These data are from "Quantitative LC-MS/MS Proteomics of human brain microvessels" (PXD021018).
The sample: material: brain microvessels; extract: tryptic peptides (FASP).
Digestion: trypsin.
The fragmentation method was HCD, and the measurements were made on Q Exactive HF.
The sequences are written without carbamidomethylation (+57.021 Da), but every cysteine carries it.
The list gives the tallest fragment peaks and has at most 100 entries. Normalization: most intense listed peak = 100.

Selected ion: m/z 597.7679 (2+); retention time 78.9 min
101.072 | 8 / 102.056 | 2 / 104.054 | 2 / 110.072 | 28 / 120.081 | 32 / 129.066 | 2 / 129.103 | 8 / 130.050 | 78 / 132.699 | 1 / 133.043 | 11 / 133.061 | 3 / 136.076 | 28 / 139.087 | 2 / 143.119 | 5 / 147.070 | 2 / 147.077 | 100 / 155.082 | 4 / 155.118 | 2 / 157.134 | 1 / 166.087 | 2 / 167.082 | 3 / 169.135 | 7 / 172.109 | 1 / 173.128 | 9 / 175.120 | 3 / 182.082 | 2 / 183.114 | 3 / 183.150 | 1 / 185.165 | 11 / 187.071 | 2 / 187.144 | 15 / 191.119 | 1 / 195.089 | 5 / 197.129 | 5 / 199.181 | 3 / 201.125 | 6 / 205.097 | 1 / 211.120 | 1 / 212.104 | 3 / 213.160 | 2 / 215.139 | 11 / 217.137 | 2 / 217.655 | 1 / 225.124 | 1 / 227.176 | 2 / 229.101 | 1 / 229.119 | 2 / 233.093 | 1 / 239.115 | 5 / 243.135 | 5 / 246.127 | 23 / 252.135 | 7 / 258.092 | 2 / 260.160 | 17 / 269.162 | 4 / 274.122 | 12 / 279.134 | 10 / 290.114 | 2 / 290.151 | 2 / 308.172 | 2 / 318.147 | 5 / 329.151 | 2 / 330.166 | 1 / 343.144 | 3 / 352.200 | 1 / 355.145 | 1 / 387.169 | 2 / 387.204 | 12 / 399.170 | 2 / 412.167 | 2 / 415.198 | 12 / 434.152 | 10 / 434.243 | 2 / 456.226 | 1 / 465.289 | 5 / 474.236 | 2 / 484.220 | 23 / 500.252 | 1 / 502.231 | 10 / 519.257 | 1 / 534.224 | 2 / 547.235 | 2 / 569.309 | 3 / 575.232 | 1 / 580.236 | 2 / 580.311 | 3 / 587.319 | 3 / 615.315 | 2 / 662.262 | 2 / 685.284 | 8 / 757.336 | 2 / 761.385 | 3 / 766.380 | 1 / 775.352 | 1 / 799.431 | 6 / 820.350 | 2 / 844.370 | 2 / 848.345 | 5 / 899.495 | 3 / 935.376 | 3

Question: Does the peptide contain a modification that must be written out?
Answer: No modification to report.

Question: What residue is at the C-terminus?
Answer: Glutamine, i.e. Q.

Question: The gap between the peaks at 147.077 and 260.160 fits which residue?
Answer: Delta = 113.083; match: leucine or isoleucine (L/I) (residue mass 113.084).

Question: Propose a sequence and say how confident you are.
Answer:
#1 CICPPGYSLQ [99%]

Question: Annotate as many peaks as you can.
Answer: 147.08 -> y1, 260.16 -> y2, 761.39 -> y7, 274.12 -> b2, 434.15 -> b3, 685.28 -> b6, 848.35 -> b7, 935.38 -> b8, 129.07 -> y1-H2O, 130.05 -> y1-NH3, 243.14 -> y2-NH3, 330.17 -> y3-NH3, 133.04 -> a1, 246.13 -> a2, 820.35 -> a7, 155.08 -> PG internal, 173.13 -> SL-CO internal, 183.11 -> SL-H2O internal, 201.13 -> SL internal, 252.14 -> PPG internal, 258.09 -> CP internal, 318.15 -> PGY internal, 355.15 -> CPP internal, 412.17 -> CPPG internal, 415.20 -> PPGY internal, 502.23 -> PPGYS internal, 615.32 -> PPGYSL internal, 101.07 -> imm Q, 136.08 -> imm Y

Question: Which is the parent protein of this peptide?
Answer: Fibrillin-1 (FBN1, P35555), residues 1998 to 2007.